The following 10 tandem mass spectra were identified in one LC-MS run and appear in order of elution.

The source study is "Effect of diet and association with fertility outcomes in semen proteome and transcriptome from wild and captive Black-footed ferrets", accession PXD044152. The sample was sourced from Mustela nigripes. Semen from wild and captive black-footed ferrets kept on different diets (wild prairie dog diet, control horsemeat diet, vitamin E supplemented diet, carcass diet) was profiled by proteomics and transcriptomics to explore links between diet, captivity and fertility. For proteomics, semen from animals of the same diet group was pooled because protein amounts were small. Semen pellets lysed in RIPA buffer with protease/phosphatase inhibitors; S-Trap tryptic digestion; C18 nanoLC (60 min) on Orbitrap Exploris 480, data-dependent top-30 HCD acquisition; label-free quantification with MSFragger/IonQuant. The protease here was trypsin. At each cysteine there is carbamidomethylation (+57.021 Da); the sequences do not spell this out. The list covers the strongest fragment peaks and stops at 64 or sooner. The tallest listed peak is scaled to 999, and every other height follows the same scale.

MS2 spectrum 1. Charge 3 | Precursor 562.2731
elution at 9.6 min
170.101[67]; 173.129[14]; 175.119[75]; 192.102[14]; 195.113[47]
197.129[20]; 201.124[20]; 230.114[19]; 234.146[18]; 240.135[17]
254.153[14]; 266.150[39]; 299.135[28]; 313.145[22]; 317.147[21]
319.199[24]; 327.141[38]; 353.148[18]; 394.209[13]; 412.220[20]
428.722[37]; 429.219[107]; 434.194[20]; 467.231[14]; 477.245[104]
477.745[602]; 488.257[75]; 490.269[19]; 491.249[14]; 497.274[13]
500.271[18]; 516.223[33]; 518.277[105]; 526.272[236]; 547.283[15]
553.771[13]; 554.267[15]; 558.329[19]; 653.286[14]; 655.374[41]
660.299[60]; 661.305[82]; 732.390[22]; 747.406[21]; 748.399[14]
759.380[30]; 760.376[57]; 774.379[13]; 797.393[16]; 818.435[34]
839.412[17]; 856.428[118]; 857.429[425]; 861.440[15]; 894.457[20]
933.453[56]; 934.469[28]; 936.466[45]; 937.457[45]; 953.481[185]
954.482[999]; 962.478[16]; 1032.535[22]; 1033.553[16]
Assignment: HSQYHVDASLEKDR
P(correct): 0.90
Peaks accounted for:
  175.119 y1+
  327.141 b5++
  434.194 b7++
  467.231 y8++
  516.223 b4+
  547.283 y4+
  653.286 b5+
  747.406 y6+
  774.379 y13++
  818.435 y7+
  933.453 y8+
  1032.535 y9+

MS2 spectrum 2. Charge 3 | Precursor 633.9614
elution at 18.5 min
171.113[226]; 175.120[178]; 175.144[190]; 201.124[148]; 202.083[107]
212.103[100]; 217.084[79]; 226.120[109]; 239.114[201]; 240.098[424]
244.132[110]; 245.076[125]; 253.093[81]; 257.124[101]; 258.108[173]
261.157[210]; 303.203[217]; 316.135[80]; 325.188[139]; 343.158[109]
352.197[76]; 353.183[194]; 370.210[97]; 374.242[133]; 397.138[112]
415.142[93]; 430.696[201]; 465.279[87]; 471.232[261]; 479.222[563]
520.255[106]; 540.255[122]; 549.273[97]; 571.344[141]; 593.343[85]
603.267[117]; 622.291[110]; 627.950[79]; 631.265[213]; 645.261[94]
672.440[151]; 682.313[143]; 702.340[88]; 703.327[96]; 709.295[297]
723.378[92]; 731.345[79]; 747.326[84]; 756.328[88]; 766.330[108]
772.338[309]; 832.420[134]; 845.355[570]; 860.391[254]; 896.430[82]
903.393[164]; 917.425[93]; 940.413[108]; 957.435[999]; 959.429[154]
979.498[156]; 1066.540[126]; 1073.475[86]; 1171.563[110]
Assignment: QQLLGAEEQMHDMQNK
P(correct): 0.99
Peaks accounted for:
  239.114 b2-H2O+
  240.098 b2-NH3+
  244.132 y2-NH3+
  257.124 b2+
  258.108 int(GAE)
  261.157 y2+
  352.197 b3-H2O+
  353.183 b3-NH3+
  370.210 b3+
  465.279 b4-H2O+
  520.255 y4+
  593.343 b6-H2O+
  627.950 parent-H2O+++
  645.261 y10++
  682.313 b12-NH3++
  709.295 y12++
  723.378 b7-NH3+
  747.326 b13-H2O++
  756.328 b13++
  772.338 y6+
  903.393 y7+
  979.498 b9-H2O+

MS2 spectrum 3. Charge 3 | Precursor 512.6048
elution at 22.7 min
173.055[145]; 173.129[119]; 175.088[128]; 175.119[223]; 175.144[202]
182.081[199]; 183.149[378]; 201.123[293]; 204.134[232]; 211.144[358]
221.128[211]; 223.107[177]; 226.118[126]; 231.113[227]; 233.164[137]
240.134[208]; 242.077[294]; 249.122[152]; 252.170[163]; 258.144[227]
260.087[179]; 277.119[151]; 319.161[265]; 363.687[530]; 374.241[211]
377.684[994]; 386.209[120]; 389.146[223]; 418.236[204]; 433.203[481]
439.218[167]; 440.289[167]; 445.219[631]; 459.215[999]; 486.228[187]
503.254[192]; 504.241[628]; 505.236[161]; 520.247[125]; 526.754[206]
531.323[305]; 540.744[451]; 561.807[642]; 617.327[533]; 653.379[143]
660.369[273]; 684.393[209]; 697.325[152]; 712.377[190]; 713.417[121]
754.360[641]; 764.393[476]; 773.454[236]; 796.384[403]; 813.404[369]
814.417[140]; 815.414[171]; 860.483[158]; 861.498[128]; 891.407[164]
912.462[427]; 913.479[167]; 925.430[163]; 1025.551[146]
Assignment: GDLGAPLVCHLQQK
P(correct): 0.90
Peaks accounted for:
  173.055 b2+
  258.144 a3+
  386.209 y3-NH3+
  561.807 y9++
  617.327 y11-NH3++
  653.379 y5+
  796.384 y6-NH3+
  813.404 y6+
  912.462 y7+
  1025.551 y8+

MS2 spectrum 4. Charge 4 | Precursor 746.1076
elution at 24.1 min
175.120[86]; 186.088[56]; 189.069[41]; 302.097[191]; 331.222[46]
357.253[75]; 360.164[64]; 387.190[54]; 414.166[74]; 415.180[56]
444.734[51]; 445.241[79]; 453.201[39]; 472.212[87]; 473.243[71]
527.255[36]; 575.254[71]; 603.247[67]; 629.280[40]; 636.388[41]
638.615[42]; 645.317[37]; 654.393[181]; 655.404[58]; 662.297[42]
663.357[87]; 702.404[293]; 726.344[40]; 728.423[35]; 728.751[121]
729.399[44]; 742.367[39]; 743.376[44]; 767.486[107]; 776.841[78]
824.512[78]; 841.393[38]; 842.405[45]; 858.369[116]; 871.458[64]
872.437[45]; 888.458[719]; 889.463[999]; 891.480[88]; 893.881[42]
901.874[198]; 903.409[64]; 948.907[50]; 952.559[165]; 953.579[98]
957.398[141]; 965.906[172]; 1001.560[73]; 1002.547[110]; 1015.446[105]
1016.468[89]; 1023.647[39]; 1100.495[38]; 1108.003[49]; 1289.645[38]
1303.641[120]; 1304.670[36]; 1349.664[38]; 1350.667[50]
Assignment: IRPISSIGQVQSYTEHYCNNSTDRR
P(correct): 0.90
Peaks accounted for:
  175.120 y1+
  331.222 y2+
  636.388 b6-H2O+
  654.393 b6+
  767.486 b7+
  776.841 y12++
  824.512 b8+
  858.369 y13++
  901.874 y14++
  952.559 b9+
  957.398 y15-NH3++
  965.906 y15++
  1015.446 y16++
  1108.003 y18++

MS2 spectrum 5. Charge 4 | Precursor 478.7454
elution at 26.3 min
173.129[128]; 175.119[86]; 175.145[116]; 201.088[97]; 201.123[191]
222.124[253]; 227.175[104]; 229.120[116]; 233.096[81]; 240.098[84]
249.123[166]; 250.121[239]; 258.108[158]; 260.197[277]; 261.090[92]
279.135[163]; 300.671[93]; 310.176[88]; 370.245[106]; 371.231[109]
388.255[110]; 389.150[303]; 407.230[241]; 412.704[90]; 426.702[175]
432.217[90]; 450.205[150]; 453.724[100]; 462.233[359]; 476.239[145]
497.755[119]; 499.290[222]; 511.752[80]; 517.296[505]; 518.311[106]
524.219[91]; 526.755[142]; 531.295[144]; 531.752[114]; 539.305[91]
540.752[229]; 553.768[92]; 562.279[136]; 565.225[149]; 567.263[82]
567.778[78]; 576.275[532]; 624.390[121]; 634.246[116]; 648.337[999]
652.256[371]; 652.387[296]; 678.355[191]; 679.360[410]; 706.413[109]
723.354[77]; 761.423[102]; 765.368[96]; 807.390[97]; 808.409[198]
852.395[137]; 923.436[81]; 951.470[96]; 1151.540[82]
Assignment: SGNQHKAEVEAIMEQLK
P(correct): 0.99
Peaks accounted for:
  260.197 y2+
  370.245 y3-H2O+
  371.231 y3-NH3+
  388.255 y3+
  389.150 int(MEQ)
  426.702 b8++
  476.239 b9++
  499.290 y4-H2O+
  517.296 y4+
  524.219 b5+
  531.752 b10-H2O++
  540.752 b10++
  567.263 b11-H2O++
  576.275 b11++
  648.337 y5+
  723.354 b7+
  761.423 y6+
  852.395 b8+
  951.470 b9+
  1151.540 b11+

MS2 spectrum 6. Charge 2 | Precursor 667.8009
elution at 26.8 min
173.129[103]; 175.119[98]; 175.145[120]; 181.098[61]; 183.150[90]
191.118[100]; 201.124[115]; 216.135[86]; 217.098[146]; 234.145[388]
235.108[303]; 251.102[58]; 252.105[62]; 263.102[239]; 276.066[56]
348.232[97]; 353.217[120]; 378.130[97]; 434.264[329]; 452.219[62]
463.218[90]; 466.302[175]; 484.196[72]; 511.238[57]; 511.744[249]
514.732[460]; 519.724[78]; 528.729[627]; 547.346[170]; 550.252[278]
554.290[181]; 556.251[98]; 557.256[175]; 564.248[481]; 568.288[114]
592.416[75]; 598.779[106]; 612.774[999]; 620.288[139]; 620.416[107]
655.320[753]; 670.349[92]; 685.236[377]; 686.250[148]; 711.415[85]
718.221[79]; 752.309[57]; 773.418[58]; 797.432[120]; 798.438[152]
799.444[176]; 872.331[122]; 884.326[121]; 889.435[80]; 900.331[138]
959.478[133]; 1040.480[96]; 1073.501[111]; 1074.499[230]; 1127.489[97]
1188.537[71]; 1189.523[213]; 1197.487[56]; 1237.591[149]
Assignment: FDDCSYLSISK
P(correct): 0.99
Peaks accounted for:
  216.135 y2-H2O+
  234.145 y2+
  235.108 a2+
  263.102 b2+
  378.130 b3+
  434.264 y4+
  547.346 y5+
  797.432 y7+

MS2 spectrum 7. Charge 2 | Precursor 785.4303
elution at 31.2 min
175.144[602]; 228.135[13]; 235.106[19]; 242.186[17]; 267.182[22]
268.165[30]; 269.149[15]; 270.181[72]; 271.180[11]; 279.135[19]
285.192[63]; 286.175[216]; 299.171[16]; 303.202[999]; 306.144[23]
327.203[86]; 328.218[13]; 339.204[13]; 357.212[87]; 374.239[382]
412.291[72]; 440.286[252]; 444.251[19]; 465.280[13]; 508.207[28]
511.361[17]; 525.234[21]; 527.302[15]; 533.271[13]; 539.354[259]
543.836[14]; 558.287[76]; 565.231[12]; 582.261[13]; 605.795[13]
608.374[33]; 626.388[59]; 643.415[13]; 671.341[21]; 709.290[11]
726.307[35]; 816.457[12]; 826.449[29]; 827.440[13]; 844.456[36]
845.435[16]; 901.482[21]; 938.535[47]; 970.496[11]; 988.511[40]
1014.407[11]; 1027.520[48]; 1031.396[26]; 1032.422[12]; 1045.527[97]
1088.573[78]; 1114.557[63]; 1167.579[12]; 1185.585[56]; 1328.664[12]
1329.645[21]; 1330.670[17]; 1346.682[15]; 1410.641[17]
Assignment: YAAVQVPIAVPADQK
P(correct): 0.90
Peaks accounted for:
  235.106 b2+
  306.144 b3+
  533.271 b5+
  558.287 y5+
  938.535 y9+

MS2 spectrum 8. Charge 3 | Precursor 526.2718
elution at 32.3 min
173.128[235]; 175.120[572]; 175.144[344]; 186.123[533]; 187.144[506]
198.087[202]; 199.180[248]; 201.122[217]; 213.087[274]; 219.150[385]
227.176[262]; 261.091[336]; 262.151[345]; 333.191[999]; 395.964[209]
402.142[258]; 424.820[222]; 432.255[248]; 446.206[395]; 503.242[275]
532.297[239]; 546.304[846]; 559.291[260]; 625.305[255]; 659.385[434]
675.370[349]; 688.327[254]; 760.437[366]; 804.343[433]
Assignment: GKMELEETINVWK
P(correct): 0.99
Peaks accounted for:
  186.123 b2+
  261.091 int(ME)
  333.191 y2+
  432.255 y3+
  446.206 b4+
  546.304 y4+
  559.291 b5+
  659.385 y5+
  688.327 b6+
  760.437 y6+

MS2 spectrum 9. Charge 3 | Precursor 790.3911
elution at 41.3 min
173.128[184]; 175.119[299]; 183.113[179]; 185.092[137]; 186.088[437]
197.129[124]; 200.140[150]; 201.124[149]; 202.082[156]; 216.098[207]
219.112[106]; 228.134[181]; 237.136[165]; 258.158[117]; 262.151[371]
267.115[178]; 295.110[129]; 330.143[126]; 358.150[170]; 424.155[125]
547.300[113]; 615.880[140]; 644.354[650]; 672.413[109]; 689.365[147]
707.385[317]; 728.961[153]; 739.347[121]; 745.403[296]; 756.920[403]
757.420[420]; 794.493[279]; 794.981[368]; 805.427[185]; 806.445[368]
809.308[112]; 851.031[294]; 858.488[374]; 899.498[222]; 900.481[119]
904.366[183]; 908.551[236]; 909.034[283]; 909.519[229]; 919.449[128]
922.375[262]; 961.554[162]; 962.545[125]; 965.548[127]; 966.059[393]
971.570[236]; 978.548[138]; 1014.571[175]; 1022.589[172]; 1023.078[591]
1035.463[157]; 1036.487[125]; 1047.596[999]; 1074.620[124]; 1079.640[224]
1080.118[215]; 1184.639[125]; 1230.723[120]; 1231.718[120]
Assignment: YMEYQLNNENVILTPGPAFR
P(correct): 0.90
Peaks accounted for:
  175.119 y1+
  267.115 a2+
  295.110 b2+
  424.155 b3+
  547.300 y5+
  644.354 y6+
  745.403 y7+
  858.488 y8+
  971.570 y9+

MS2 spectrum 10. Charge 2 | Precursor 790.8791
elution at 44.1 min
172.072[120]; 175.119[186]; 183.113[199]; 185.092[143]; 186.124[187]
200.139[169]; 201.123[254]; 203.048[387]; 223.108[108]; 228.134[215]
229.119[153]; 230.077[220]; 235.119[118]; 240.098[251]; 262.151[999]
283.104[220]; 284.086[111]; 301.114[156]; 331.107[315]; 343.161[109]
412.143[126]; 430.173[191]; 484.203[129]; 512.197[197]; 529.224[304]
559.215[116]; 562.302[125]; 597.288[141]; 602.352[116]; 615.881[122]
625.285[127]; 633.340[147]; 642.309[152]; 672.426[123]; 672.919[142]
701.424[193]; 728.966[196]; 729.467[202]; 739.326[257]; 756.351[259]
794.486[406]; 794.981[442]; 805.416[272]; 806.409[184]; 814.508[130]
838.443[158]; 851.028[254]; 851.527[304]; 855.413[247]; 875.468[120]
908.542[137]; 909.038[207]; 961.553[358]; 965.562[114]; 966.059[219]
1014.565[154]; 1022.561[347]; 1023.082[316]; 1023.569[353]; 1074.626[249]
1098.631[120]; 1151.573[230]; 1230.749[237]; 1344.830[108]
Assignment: [Acetyl]-CQVEFELACAAIK
P(correct): 0.90
Peaks accounted for:
  203.048 b1+
  331.107 b2+
  430.173 b3+
  559.215 b4+
  562.302 y5+
  633.340 y6+
  875.468 y8+
  1151.573 y10+